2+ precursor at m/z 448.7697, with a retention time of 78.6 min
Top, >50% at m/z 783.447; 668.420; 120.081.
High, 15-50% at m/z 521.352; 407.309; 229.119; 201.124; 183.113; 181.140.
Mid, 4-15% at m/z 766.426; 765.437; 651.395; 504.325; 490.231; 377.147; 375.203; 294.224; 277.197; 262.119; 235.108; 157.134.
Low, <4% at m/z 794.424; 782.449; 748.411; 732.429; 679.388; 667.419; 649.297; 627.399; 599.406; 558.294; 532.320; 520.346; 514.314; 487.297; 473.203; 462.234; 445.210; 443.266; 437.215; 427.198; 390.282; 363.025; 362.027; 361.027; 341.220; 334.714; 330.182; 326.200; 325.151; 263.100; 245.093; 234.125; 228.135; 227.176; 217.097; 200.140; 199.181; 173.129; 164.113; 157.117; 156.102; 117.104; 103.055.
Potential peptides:
1. LDFNLIR[Label:13C(6)]: confident, 99%
Modified residues: a heavy SILAC label on R7 | Theoretical neutral mass: 895.5223 Da | Precursor error: +2.9 ppm | Intensity explained: 84% | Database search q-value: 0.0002 | Source protein: Bifunctional purine biosynthesis protein ATIC (ATIC, P31939) | Protein positions: 91-97 | Precursor neutral mass: 895.525 Da | Residues whose order the peaks leave open: none
Assignments:
ion	m/z
Imm-F	120.08
y1-NH3	164.11
y1	181.14
int. LI-CO	199.18
int. NL-CO	200.14
a2	201.12
int. LI	227.18
int. NL	228.14
b2	229.12
int. FN-CO	234.13
int. FN	262.12
y2-NH3	277.20
y2	294.22
y5-NH3^2	326.20
y5^2	334.71
int. NLI	341.22
int. FNL	375.20
int. DFN	377.15
y3-NH3	390.28
y3	407.31
a4	462.23
b4-NH3	473.20
b4	490.23
y4-NH3	504.33
y4	521.35
y5-NH3	651.40
y5	668.42
y6-H2O	765.44
y6-NH3	766.43
y6	783.45

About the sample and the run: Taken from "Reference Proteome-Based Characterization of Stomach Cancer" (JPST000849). Biological source: Homo sapiens. Proteolysis: trypsin. Acquired on Q Exactive with HCD.